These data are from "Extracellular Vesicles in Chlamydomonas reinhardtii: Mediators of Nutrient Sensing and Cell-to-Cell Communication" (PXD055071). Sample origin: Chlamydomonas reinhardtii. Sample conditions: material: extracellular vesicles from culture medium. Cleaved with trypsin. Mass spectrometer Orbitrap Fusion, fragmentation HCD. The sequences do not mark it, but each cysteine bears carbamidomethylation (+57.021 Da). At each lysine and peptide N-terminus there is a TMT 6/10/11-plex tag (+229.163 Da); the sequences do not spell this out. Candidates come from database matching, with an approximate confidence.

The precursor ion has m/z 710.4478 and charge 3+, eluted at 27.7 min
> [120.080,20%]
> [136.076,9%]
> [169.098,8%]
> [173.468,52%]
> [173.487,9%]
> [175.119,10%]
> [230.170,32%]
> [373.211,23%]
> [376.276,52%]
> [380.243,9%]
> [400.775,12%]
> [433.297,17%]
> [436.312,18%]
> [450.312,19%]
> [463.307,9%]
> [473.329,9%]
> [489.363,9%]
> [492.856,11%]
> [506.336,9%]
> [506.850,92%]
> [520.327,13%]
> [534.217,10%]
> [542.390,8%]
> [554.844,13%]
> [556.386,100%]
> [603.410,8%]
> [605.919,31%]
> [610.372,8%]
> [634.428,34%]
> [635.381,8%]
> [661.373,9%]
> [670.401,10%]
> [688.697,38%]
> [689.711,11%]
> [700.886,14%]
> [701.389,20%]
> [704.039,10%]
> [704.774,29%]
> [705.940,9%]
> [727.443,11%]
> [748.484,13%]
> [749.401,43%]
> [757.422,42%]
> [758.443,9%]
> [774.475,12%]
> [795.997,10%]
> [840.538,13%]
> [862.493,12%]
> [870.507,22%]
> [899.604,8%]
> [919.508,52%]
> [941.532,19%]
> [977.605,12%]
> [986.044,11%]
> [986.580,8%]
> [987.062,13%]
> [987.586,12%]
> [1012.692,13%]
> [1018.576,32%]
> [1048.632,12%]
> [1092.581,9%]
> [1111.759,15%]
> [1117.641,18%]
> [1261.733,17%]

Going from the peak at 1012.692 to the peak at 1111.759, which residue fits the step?
With a residue mass of 99.068, valine (V) matches the gap of 99.067.

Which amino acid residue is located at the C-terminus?
Lysine, symbol K.

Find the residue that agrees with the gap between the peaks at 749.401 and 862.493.
It works out to 113.092, which fits leucine or isoleucine (L/I) (residue mass 113.084).

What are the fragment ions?
376.276 y1; 433.297 y2; 520.327 y3; 749.401 y5; 862.493 y6; 919.508 y7; 1018.576 y8; 1117.641 y9; 400.775 b3^2+; 899.604 b4; 450.312 b4^2+; 1012.692 b5; 506.850 b5^2+; 1111.759 b6; 556.386 b6^2+; 605.919 b7^2+; 634.428 b8^2+; 748.484 b10^2+; 704.774 p-NH3^3+; 230.170 intact tag

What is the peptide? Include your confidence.
KVNVLVVGLDNSGK
Assignment confidence: very strong, 99%
Not ruled out: n/a